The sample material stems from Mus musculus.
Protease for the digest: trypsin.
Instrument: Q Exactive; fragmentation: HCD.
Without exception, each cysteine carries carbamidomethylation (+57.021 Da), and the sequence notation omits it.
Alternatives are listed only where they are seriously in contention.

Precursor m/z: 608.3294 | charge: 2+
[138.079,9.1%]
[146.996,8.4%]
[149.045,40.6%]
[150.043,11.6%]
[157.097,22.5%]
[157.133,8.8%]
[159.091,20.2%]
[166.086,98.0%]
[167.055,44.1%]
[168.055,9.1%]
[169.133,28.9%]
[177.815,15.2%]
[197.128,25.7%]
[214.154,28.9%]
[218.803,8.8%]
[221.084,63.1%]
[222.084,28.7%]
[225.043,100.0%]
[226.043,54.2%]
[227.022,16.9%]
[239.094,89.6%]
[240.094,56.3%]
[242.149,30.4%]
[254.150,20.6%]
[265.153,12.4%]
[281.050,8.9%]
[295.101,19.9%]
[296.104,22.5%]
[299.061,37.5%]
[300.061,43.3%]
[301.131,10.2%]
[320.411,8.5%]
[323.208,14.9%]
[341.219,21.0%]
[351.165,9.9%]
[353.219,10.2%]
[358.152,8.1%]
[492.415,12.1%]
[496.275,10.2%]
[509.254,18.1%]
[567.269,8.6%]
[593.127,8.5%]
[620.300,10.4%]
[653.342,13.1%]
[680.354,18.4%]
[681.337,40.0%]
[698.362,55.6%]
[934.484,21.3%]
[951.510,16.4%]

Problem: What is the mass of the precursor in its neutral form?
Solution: Neutral mass = 2 × (m/z − 1.00728) = 1214.644 Da.

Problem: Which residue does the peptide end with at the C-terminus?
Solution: That is phenylalanine (F).

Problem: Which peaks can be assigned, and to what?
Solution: 166.086 is y1, 265.153 is y2, 242.149 is b2, 341.219 is b3, 698.362 is b6, 951.510 is b9, 323.208 is b3-18, 680.354 is b6-18, 681.337 is b6-17, 934.484 is b9-17, 214.154 is a2, 254.150 is int(GPV), 353.219 is int(PVGV), 358.152 is int(WNG), 159.091 is imm. W

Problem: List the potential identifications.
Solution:
- QIVWNGPVGVF [almost certain, 99%]